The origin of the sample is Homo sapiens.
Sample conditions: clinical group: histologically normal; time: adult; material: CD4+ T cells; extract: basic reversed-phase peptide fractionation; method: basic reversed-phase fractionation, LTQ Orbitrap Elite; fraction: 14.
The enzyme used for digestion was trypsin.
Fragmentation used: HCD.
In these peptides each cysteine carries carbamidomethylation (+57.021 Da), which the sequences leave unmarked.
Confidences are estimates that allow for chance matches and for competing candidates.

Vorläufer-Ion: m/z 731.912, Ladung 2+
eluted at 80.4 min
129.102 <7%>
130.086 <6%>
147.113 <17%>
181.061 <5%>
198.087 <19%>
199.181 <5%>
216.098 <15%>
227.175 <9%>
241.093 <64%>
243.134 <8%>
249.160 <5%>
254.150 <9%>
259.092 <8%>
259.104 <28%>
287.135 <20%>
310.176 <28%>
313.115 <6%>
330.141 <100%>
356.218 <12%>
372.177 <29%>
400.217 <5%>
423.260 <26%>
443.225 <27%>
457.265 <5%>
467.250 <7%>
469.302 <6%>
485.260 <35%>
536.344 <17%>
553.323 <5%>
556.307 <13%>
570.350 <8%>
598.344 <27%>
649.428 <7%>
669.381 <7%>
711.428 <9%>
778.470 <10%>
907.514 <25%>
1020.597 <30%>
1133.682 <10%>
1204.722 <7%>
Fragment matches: b3 330.141; b2-H2O 241.093; internal LIEE 485.260; y8 1020.597; internal IEE 372.177; y2 310.176; b2 259.104; b4 443.225; y3 423.260; y7 907.514; y1 147.113; y4 536.344; b5 556.307; internal LIE 356.218; y6 778.470; y9 1133.682; internal LI 227.175; internal EE 259.092; internal IE 243.134; y10 1204.722; y5 649.428; y1-H2O 129.102; b3-NH3 313.115; y1-NH3 130.086; internal ELLL 469.302; internal LI-CO 199.181
Peptide call: [+43.0058]-SQALIEELLLYK (99%)
Matched intensity: 79%
Neutral mass: 1461.809 Da